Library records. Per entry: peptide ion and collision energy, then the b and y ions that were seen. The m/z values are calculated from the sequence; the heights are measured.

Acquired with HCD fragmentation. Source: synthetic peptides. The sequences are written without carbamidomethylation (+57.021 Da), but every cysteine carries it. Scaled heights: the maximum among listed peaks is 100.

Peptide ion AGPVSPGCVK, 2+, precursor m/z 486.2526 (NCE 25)
129.066 2 b2
147.113 1 y1
226.119 8 b3
246.181 1 y2
325.187 7 b4
406.212 1 y3
412.219 7 b5
422.223 100 y8^2
450.734 13 y9^2
463.233 2 y4
560.286 34 y5
647.318 57 y6
746.387 10 y7
825.392 1 b9
843.439 4 y8
900.461 1 y9

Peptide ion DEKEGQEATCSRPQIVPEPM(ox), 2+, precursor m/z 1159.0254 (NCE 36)
166.053 16 y1
245.077 1 b2
263.106 100 y2
373.172 2 b3
392.149 1 y3
489.201 8 y4
502.214 10 b4
559.236 2 b5
588.270 2 y5
687.294 2 b6
808.852 3 b14^2
865.394 1 b15^2
914.928 1 b16^2

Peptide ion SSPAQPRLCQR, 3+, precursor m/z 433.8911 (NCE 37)
175.071 15 b2
175.119 19 y1
303.178 3 y2
366.700 1 y5^2
415.227 30 y6^2
463.208 6 y3
479.256 22 y7^2
514.775 100 y8^2
563.301 80 y9^2
576.292 9 y4
606.817 2 y10^2
829.446 2 y6

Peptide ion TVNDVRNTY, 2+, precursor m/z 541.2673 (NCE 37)
182.081 17 y1
201.123 28 b2
283.129 3 y2
315.166 2 b3
397.172 2 y3
430.193 2 b4
553.273 13 y4
652.341 100 y5
685.363 2 b6
767.368 16 y6
799.406 2 b7
881.411 75 y7
900.453 1 b8
980.480 3 y8

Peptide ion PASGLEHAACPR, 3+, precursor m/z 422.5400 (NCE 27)
169.097 17 b2
175.119 6 y1
256.129 3 b3
272.172 8 y2
346.672 27 b7^2
356.171 25 y6^2
382.190 11 b8^2
417.709 4 b9^2
420.693 6 y7^2
426.235 2 b5
432.202 7 y3
477.235 6 y8^2
503.239 31 y4
505.745 15 y9^2
549.261 93 y10^2
555.277 12 b6
574.277 39 y5
584.780 100 y11^2
692.336 2 b7
711.336 11 y6
840.378 7 y7

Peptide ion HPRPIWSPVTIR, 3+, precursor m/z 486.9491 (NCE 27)
175.119 6 y1
196.114 1 b3^2
293.190 14 y5^2
301.182 1 b5^2
336.706 3 y6^2
389.251 5 y3
394.222 7 b6^2
437.738 16 b7^2
488.319 4 y4
535.798 1 b9^2
585.372 21 y5
601.357 4 b5
612.864 2 y10^2
661.391 100 y11^2
672.404 9 y6
787.436 4 b6
858.483 3 y7
874.468 4 b7
1068.620 2 y9

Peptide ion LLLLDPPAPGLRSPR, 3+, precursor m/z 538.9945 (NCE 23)
227.175 20 b2
340.259 13 b3
343.209 1 y6^2
391.735 1 y7^2
453.344 3 b4
475.780 2 y9^2
515.305 1 y4
524.307 100 y10^2
568.370 6 b5
581.820 25 y11^2
638.362 20 y12^2
694.904 31 y13^2
751.446 2 y14^2